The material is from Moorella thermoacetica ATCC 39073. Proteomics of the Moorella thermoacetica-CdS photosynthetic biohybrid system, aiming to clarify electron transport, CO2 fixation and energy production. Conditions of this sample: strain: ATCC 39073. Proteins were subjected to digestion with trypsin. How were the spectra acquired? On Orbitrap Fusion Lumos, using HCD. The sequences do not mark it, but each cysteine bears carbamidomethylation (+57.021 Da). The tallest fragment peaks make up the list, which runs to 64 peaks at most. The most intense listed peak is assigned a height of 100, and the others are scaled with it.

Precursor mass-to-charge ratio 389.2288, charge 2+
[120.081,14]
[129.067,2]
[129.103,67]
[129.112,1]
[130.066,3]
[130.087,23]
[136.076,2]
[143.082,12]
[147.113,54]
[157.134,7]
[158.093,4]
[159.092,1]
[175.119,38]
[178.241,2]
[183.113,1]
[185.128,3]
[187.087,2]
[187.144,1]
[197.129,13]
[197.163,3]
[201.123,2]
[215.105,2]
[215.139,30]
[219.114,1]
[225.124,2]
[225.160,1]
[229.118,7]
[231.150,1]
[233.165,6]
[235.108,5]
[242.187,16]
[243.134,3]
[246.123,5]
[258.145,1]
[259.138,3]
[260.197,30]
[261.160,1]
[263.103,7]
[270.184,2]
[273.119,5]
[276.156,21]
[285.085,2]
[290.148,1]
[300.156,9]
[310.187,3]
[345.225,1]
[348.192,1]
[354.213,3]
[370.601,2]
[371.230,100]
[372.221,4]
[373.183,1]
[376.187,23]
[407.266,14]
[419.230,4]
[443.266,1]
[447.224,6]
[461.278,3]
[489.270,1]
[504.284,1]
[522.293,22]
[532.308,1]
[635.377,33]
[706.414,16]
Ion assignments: 120.081 imm(F) | 129.103 y1-H2O | 130.087 y1-NH3 | 143.082 b2 | 147.113 y1 | 242.187 y2-H2O | 260.197 y2 | 300.156 internal ALD | 376.187 internal LDF | 407.266 y3 | 447.224 internal ALDF | 489.270 internal LDFI | 504.284 y4-H2O | 522.293 y4 | 635.377 y5 | 706.414 y6
Potential peptides:
1. AALDFIK - confident, 99%
Modifications: none
Molecular formula: C37H60N8O10
Error: -0.2 ppm
Observed mass: 776.443 Da